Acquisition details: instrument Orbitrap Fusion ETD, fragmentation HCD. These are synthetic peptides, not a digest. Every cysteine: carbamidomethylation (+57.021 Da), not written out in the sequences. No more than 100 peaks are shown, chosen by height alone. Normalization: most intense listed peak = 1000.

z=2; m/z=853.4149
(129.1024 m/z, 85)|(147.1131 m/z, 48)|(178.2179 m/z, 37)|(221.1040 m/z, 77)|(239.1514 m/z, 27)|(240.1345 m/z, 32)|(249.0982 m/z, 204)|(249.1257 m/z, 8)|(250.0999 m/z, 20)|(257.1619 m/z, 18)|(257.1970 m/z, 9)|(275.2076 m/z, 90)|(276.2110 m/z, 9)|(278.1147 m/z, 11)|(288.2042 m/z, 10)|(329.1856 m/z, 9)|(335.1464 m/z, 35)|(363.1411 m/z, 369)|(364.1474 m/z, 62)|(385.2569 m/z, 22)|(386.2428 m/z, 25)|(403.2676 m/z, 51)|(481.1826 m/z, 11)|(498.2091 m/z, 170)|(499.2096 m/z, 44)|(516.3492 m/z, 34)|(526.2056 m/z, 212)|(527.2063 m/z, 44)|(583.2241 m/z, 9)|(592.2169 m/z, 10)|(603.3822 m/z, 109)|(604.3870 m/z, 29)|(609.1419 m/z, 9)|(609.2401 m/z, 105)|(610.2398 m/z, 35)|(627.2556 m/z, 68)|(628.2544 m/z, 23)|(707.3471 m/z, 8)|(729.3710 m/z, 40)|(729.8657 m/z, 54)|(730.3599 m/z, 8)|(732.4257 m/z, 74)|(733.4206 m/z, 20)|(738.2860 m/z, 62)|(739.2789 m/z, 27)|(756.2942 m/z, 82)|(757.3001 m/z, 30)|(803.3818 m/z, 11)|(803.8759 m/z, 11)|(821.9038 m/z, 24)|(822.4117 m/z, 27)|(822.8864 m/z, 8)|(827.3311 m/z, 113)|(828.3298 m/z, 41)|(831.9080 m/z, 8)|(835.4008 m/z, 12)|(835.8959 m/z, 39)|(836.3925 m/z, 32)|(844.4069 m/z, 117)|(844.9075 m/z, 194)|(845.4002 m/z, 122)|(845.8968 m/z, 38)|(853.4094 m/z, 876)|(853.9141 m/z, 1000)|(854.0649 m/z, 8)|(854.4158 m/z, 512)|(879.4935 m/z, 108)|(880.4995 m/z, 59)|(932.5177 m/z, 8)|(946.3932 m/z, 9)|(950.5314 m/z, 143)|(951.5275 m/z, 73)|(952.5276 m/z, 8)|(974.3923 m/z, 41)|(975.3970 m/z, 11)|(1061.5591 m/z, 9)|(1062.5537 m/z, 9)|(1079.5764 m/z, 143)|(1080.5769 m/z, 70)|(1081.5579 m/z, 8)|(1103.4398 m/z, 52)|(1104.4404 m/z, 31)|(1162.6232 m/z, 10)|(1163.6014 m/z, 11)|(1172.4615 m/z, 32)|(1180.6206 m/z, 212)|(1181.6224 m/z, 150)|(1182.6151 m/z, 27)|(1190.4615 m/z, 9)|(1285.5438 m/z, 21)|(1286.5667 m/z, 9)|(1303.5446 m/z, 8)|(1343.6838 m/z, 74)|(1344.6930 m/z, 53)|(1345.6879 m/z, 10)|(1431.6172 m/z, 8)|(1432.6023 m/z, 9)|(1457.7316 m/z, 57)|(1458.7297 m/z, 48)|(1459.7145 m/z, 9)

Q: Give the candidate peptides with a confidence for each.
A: [-17.0265]-QHNYTEAFESLQKK - 0.99

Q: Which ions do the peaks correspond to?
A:
129.1024: y1-H2O
147.1131: y1
221.1040: a2
249.0982: b2
250.0999: b2 isotope
257.1619: QK internal
257.1970: y2-H2O
275.2076: y2
276.2110: y2 isotope
278.1147: NY internal
329.1856: SLQ internal
335.1464: a3
363.1411: b3
364.1474: FES internal
385.2569: y3-H2O
386.2428: y3-NH3
403.2676: y3
498.2091: a4
499.2096: a4 isotope
516.3492: y4
526.2056: b4
527.2063: b4 isotope
603.3822: y5
604.3870: y5 isotope
609.2401: b5-H2O
610.2398: b5-H2O isotope
627.2556: b5
628.2544: b5 isotope
729.3710: y12++
729.8657: y12++ isotope
730.3599: y12++ 2nd isotope
732.4257: y6
733.4206: y6 isotope
738.2860: b6-H2O
739.2789: b6-H2O isotope
756.2942: b6
757.3001: b6 isotope
827.3311: b7
828.3298: b7 isotope
844.4069: prec-H2O++
844.9075: prec-NH3++
845.4002: prec-NH3++ isotope
845.8968: prec-NH3++ 2nd isotope
853.4094: prec++
853.9141: prec++ isotope
854.4158: prec++ 2nd isotope
879.4935: y7
880.4995: y7 isotope
932.5177: y8-H2O
946.3932: a8
950.5314: y8
951.5275: y8 isotope
952.5276: y8 2nd isotope
974.3923: b8
975.3970: b8 isotope
1061.5591: y9-H2O
1062.5537: y9-H2O isotope
1079.5764: y9
1080.5769: y9 isotope
1103.4398: b9
1104.4404: b9 isotope
1163.6014: y10-NH3
1172.4615: b10-H2O
1180.6206: y10
1181.6224: y10 isotope
1182.6151: y10 2nd isotope
1190.4615: b10
1285.5438: b11-H2O
1286.5667: b11-H2O isotope
1303.5446: b11
1343.6838: y11
1344.6930: y11 isotope
1345.6879: y11 2nd isotope
1431.6172: b12
1432.6023: b12 isotope
1457.7316: y12
1458.7297: y12 isotope
1459.7145: y12 2nd isotope

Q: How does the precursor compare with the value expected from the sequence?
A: That is an error of +2.6 ppm, since the calculated m/z is 853.4127.

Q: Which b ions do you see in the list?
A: b2, b3, b4, b5, b6, b7, b8, b9, b10, b11 and b12.

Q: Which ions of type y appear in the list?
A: y1, y2, y3, y4, y5, y6, y7, y8, y9, y10, y11 and y12.